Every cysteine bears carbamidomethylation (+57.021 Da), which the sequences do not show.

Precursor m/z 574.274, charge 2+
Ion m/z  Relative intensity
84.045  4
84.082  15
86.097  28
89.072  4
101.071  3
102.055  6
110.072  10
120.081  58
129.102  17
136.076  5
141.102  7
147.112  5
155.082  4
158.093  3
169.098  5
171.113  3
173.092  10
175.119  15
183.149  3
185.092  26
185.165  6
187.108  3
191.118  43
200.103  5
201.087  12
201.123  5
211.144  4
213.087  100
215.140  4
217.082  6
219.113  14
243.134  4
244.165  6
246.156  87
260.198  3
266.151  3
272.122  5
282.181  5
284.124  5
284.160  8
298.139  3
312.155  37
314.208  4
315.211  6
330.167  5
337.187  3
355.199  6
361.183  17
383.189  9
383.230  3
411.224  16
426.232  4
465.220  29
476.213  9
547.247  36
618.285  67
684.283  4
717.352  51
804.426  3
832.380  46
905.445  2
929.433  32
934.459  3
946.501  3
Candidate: FAPDVAADDAR, probability 0.99
Backbone bonds with an ion: 9 of 10; Taxon: Myxococcus xanthus; Order not fixed by the main ion series: F1-A2
Peak labels:
- 120.081: imm(F)
- 141.102: int. AP-CO
- 158.093: y1-NH3
- 169.098: int. AP
- 171.113: int. VA
- 175.119: y1
- 185.092: int. PD-CO
- 191.118: a2
- 213.087: int. PD
- 219.113: b2
- 246.156: y2
- 284.124: int. APD
- 312.155: int. PDV
- 361.183: y3
- 465.220: y9²⁺
- 476.213: y4
- 547.247: y5
- 618.285: y6
- 717.352: y7
- 832.380: y8
- 929.433: y9

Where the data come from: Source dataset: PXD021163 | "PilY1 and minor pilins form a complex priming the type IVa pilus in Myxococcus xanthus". The sample was prepared from Myxococcus xanthus DK 1622. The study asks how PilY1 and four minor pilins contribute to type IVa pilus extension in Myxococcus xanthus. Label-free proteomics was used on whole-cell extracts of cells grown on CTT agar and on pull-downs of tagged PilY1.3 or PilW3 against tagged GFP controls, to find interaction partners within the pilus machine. Experimental condition: strain: DK1622 derivative. Proteolytic enzyme: trypsin. Spectra were acquired on Q Exactive.